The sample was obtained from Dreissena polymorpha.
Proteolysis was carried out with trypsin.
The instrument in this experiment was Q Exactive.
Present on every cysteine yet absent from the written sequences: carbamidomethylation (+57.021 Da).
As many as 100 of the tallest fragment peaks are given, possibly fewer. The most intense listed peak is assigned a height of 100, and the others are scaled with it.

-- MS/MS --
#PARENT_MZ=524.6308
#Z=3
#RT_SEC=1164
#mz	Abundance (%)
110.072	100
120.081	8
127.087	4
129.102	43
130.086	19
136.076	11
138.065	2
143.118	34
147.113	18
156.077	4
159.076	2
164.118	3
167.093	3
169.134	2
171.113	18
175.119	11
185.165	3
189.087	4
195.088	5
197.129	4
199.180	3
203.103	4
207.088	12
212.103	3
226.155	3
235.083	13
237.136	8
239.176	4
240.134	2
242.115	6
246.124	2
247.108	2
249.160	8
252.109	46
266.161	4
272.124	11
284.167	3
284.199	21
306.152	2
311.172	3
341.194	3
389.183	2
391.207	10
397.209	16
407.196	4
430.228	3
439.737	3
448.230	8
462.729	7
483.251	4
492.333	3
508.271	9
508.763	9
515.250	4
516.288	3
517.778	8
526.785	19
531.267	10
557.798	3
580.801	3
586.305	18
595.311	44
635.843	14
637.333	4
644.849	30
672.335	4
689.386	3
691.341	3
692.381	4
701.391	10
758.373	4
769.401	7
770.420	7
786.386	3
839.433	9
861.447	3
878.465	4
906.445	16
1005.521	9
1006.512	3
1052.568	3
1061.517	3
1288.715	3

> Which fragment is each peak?
y1 +K: 147.113
y2 +H: 284.167
y3 +G: 341.194
y9: 839.433
y11 +GR: 1052.568
y11(2+): 526.785
y12(2+) +H: 595.311
y14(2+) +IV: 701.391
b2 +GL: 171.113
b3 +I: 284.199
b11(2+): 516.288
b14 +ISG: 1288.715
b14(2+): 644.849
y1-H2O: 129.102
y1-NH3: 130.086
y2-H2O: 266.161
y7-H2O: 637.333
y11-H2O(2+): 517.778
y12-H2O(2+): 586.305
y14-H2O(2+): 692.381
b14-H2O(2+): 635.843
a2: 143.118
internal HG-CO: 167.093
internal HG: 195.088
internal VH: 237.136
internal PSG: 242.115
imm(H): 110.072

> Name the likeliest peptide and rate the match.
GLIVHGRPSGGISGHK, 0.99

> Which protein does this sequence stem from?
Malic enzyme NAD-binding domain-containing protein (DPMN_050874, A0A9D4CIQ5), residues 22 to 37.

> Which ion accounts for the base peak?
m/z 110.072 is imm(H): the immonium ion of histidine.

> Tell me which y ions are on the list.
y1, y2, y3, y9, y11, y12 and y14.